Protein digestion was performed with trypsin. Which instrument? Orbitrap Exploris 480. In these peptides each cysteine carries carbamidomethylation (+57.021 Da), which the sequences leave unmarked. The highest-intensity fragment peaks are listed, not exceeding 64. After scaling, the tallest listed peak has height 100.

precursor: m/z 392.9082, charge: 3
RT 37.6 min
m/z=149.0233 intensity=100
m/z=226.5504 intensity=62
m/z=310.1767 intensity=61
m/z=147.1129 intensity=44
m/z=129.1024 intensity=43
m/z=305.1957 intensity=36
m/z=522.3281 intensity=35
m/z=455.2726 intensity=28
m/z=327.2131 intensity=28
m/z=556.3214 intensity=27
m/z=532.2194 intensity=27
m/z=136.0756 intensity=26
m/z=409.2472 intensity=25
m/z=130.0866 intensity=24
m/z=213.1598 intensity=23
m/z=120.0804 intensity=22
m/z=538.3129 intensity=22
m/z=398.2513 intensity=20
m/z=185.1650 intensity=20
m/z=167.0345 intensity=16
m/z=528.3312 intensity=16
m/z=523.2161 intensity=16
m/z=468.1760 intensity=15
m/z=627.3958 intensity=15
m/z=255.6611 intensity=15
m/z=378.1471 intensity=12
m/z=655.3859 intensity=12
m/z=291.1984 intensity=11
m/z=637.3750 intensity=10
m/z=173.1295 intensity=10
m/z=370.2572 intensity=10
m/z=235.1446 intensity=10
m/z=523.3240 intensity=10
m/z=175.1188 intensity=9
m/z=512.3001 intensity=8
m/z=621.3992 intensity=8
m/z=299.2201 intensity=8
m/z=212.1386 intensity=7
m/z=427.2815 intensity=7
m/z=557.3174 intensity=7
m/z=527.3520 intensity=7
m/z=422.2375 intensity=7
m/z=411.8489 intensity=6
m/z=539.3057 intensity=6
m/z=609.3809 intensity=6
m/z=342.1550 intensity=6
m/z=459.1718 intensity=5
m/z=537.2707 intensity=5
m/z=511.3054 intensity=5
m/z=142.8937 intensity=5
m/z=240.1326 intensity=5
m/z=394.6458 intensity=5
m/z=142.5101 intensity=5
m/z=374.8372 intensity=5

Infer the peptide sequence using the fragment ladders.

At charge 3+, a precursor m/z of 392.9082 gives a neutral mass of 1175.703 Da.

Starting from water plus a proton (19.018), the y series reads from the C-terminus:
y1 147.1129: +128.0951 = K
y2 310.1767: +163.0638 = Y
y3 409.2472: +99.0705 = V
y4 522.3281: +113.0809 = L/I
y5 621.3992: +99.0711 = V
The gap from the last y ion to the whole peptide (MH+) is 555.31, which corresponds to a gap of unknown composition

b series | from N-terminus | start H+ (1.007):
b? 327.2131: +326.2058 = a gap of unknown composition
b? 398.2513: +71.0382 = A
b? 455.2726: +57.0213 = G
b? 556.3214: +101.0488 = T
b? 655.3859: +99.0645 = V

Result: (326.2058 Da)AGTVLVYK, incomplete where a mass is shown. Each L may be isoleucine.

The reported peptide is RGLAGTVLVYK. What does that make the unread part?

The gap of 326.2058 is RGL, calculated 326.207.
Total: 1175.703 Da calculated, 1175.703 Da from the precursor.

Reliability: 0.99
Peak annotations:
* 129.1024 = y1-H2O
* 130.0866 = y1-NH3
* 136.0756 = immonium Y
* 147.1129 = y1
* 299.2201 = a3
* 310.1767 = y2
* 327.2131 = b3
* 370.2572 = a4
* 398.2513 = b4
* 409.2472 = y3
* 455.2726 = b5
* 522.3281 = y4
* 538.3129 = b6-H2O
* 556.3214 = b6
* 621.3992 = y5
* 627.3958 = a7
* 637.3750 = b7-H2O
* 655.3859 = b7